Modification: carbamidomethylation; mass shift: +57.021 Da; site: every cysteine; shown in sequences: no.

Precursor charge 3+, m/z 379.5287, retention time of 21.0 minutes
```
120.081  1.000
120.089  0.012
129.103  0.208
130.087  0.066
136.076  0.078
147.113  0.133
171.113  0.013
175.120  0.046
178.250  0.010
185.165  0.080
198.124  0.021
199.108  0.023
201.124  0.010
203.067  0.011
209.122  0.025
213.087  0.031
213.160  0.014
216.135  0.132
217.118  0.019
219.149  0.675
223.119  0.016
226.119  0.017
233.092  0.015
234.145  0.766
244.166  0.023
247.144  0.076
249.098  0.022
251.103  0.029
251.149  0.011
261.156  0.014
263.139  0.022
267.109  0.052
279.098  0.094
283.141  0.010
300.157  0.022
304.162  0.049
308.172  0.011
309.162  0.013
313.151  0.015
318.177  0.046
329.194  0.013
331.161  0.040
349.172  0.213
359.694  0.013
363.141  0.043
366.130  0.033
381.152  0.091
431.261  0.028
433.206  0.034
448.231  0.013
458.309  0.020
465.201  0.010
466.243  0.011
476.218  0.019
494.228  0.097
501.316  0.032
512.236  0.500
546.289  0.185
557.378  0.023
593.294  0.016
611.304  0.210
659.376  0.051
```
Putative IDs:
  EHNIPDIGNK, probability 99%
Modified residues: none
Calculated monoisotopic mass: 1135.5622 Da
Precursor error: +1.8 ppm
Bonds covered: 7 of 9
Neutral mass: 1135.564 Da
Order not shown by the fragments: E1-H2, I4-P5
Labelled peaks:
y1 147.11
y2 261.16
y3 318.18
y4 431.26
y4++ 216.14
y5 546.29
b2 267.11
b3 381.15
y1-H2O 129.10
y1-NH3 130.09
b2-H2O 249.10
b3-H2O 363.14

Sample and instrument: Organism of origin: Moorella thermoacetica ATCC 39073. Conditions of this sample: strain: ATCC 39073. Enzyme used for proteolysis: trypsin. Fragmentation was carried out by HCD, with Orbitrap Fusion Lumos as the instrument.